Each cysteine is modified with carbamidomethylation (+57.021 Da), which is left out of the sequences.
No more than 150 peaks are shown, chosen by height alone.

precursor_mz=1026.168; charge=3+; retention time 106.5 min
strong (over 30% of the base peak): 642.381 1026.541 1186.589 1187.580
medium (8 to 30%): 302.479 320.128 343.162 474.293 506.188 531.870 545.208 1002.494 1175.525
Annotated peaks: y4 474.293; y6 642.381; y11 1186.589; b5 506.188; b9 1002.494
Sequence: DDFGAINIRPDFSTVELPSNMDPAVLDK (60%) / none of these (40%)

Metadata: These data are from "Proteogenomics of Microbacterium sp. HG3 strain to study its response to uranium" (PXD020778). The sample under study is from Microbacterium sp. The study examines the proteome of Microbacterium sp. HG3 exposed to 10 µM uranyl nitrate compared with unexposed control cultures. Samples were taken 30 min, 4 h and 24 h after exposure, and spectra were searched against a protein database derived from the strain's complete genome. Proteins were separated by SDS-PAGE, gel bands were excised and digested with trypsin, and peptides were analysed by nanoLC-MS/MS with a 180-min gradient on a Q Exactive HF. The sample: strain: HG3. Enzymatic digestion was performed using trypsin. Data acquired on Q Exactive HF.